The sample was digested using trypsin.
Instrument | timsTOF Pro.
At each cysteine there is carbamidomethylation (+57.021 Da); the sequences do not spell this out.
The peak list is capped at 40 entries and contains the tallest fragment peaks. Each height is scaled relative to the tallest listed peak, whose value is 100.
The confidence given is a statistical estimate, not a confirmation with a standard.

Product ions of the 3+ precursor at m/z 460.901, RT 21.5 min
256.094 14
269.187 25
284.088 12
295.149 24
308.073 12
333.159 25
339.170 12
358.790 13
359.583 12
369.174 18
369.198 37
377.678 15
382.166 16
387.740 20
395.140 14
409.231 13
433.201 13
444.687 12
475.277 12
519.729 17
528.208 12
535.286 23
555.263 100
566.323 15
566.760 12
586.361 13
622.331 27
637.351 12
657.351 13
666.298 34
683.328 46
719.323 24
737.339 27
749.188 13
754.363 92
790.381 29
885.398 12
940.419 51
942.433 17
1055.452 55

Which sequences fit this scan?
* LVLDGEAQGEGHR	near certain, 99%

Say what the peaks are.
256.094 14 ?
269.187 25 ?
284.088 12 ?
295.149 24 y2-NH3
308.073 12 ?
333.159 25 y6-H2O²⁺
339.170 12 ?
358.790 13 ?
359.583 12 ?
369.174 18 y7-NH3²⁺
369.198 37 y3
377.678 15 y7²⁺
382.166 16 ?
387.740 20 ?
395.140 14 ?
409.231 13 ?
433.201 13 y8-H2O²⁺
444.687 12 ?
475.277 12 ?
519.729 17 ?
528.208 12 ?
535.286 23 ?
555.263 100 y5
566.323 15 ?
566.760 12 ?
586.361 13 ?
622.331 27 ?
637.351 12 ?
657.351 13 ?
666.298 34 y6-NH3
683.328 46 y6
719.323 24 ?
737.339 27 y7-NH3
749.188 13 ?
754.363 92 y7
790.381 29 ?
885.398 12 ?
940.419 51 y9
942.433 17 ?
1055.452 55 y10

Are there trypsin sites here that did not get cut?
No.

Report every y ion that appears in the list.
y3, y5, y6, y7, y9 and y10.

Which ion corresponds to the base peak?
You are looking at y5 at m/z 555.263, which corresponds to the last 5 residues (GEGHR), charge 1+.